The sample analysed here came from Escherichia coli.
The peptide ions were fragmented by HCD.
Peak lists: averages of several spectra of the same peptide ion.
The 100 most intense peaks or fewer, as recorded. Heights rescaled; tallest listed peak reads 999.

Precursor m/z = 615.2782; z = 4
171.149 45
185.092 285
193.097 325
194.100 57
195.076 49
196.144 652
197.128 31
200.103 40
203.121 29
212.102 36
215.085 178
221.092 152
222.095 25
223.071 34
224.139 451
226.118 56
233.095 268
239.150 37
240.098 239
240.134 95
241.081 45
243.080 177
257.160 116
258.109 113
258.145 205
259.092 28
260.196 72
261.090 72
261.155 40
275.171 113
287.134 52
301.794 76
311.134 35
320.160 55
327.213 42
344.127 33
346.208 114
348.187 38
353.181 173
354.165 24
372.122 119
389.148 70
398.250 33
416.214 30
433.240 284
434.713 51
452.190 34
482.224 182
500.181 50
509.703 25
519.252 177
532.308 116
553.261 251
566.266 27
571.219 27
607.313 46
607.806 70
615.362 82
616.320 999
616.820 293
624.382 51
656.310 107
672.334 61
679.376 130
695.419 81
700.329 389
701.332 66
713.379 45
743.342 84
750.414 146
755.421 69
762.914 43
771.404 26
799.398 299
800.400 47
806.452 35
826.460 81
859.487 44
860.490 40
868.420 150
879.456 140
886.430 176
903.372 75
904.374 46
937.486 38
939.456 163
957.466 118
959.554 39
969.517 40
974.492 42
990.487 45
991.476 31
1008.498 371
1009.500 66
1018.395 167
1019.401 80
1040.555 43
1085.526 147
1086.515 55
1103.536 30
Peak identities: 261.155 = y2 | 348.187 = y3 | 519.252 = y5 | 656.310 = y6 | 743.342 = y7 | 903.372 = y8 | 452.190 = y8++ | 301.794 = y8+++ | 1018.395 = y9 | 509.703 = y9++ | 243.080 = b2 | 372.122 = b3 | 500.181 = b4 | 571.219 = b5 | 215.085 = a2 | 344.127 = a3 | 904.374 = y8 M+1 | 1019.401 = y9 M+1
Assignment: E[-18.0106]MEQAGLRPSLM[+15.9949]VDC[+57.0215]SHGNSNK, 90%
PTMs: cyclisation to pyroglutamate on E1, oxidation on M12 and carbamidomethylation on C15 | Monoisotopic mass: 2457.0835 Da | Explained intensity: 13% | Cleavages seen: 11 of 21 | Organism: Escherichia coli